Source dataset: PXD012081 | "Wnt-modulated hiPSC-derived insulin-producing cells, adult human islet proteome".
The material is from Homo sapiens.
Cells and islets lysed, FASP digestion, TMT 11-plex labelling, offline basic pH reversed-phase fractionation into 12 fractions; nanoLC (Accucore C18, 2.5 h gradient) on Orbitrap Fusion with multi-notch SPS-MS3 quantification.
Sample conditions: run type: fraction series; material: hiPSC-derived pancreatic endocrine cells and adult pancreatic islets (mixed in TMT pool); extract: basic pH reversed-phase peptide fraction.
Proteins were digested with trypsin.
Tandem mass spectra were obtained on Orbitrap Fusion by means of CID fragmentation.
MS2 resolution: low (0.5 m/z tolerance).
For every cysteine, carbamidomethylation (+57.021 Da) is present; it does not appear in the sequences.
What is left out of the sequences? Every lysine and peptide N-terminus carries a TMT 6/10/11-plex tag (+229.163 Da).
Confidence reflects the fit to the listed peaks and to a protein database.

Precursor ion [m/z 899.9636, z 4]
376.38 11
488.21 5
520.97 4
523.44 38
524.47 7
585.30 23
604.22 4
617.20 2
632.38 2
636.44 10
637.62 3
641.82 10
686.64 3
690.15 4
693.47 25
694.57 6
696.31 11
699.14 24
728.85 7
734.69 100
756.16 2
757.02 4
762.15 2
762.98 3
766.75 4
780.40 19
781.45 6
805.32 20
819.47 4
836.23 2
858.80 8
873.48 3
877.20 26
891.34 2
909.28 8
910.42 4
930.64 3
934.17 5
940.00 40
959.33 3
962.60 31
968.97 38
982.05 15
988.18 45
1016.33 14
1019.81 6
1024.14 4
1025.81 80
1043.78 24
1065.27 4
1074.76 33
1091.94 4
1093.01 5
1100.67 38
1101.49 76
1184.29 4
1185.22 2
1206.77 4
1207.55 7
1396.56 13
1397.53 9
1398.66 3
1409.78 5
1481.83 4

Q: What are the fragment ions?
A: y1 376.38, y2 523.44, y3 636.44, y4 693.47, y5 780.40, y6 909.28, y10 1396.56, y10²⁺ 699.14, b5²⁺ 520.97, b9 1409.78, b11²⁺ 819.47, b12²⁺ 877.20, b15²⁺ 1043.78, b15³⁺ 696.31, b16²⁺ 1101.49, b16³⁺ 734.69, b18³⁺ 805.32, b21³⁺ 940.00, b22³⁺ 968.97, b23³⁺ 988.18, b24³⁺ 1025.81, b25³⁺ 1074.76, b14³⁺ or b8²⁺ 641.82, y2+i 524.47, y3+i 637.62, y4+i 694.57, y5+i 781.45, y6+i 910.42, y10+i 1397.53

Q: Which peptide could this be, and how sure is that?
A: RAKPEGALQNNDGLYDPDCDESGLFK
Confidence: 0.99
Other possibilities: none in contention

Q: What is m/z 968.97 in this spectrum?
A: You are looking at b22³⁺ at m/z 968.97, which corresponds to the first 22 residues (RAKPEGALQNNDGLYDPDCDES), charge 3+.

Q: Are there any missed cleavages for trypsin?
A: 1 (after R1).

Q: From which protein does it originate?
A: Epithelial cell adhesion molecule (EPCAM, P16422), residues 81 to 106.

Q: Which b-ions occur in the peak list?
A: b5, b9, b11, b12, b15, b16, b18, b21, b22, b23, b24 and b25.